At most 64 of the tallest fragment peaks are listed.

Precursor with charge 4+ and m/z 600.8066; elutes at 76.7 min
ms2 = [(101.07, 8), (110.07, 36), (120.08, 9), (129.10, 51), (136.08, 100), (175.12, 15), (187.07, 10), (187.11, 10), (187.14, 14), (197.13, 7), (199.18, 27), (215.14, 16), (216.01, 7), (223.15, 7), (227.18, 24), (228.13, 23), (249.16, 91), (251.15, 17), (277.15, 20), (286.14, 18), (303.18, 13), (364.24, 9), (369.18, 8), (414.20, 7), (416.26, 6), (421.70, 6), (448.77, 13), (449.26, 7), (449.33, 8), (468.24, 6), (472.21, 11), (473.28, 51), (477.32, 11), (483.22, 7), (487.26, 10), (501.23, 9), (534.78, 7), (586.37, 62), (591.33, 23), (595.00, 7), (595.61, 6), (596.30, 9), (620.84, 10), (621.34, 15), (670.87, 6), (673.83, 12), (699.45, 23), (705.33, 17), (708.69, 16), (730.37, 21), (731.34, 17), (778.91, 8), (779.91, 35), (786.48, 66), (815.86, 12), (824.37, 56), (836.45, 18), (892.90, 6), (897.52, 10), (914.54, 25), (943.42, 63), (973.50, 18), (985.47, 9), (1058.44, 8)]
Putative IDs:
#1 YIIILHPGIANHDPDYETYR	90%
Modifications: none | Elemental formula: C111H162N28O32 | Precursor mass error: +2.6 ppm | From protein: Sucrase-isomaltase, intestinal (Mgam2-ps, A0A571BDS5) | Measured neutral mass: 2399.197 Da | Order not shown by the fragments: Y1-I2, P7-H12, P14-D15, Y16-Y19
Assignments:
immonium Y	136.08
a2	249.16
y7	943.42
y14²⁺	824.37
immonium H	110.07
b2	277.15
y5	731.34
y18³⁺	708.69
y1	175.12
y14-NH3²⁺	815.86
y7²⁺	472.21
internal IILH	477.32
internal ILH	364.24
parent-H2O⁴⁺	596.30
y8	1058.44
y15²⁺	892.90
y15³⁺	595.61

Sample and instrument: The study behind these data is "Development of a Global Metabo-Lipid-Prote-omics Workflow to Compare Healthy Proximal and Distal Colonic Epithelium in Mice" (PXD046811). The sample originates from Mus musculus. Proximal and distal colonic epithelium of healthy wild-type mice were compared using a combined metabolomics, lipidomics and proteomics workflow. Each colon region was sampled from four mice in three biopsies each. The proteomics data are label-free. Proteins were cut into peptides with trypsin. Which instrument and fragmentation? Q Exactive HF-X and HCD.